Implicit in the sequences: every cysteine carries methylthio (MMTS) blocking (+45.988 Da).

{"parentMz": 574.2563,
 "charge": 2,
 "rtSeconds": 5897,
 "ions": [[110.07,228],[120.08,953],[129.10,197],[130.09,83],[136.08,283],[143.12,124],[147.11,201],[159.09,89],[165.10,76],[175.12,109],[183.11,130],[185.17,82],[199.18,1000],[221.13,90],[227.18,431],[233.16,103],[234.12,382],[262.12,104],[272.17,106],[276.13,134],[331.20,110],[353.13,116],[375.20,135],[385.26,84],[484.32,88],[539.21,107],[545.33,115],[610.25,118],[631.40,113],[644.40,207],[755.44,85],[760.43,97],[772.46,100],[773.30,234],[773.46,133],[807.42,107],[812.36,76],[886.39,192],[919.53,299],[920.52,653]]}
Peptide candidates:
1. NFLYAWCGK (99%)
PTMs: only the fixed ones
Formula: C54H74N12O12S2
Error: -0.9 ppm
Share of listed intensity explained: 40%
Backbone bonds with an ion: 6 of 8
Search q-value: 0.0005
Species: Rattus norvegicus
Annotated peaks:
- imm F, 120.08
- y1-H2O, 129.10
- y1-NH3, 130.09
- imm Y, 136.08
- y1, 147.11
- imm W, 159.09
- a2, 234.12
- b2, 262.12
- y3, 353.13
- b3, 375.20
- y4, 539.21
- y5, 610.25
- y6, 773.30
- y7, 886.39

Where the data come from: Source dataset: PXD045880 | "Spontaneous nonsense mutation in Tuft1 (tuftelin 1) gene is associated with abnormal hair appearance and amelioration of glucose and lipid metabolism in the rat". The analysed material came from Rattus norvegicus. Experimental condition: strain: BXH6 recombinant inbred; material: liver; genotype: Tuft1 nonsense mutant. Digestion of the proteins employed trypsin. Precursors were fragmented using HCD; instrument: Orbitrap Exploris 480.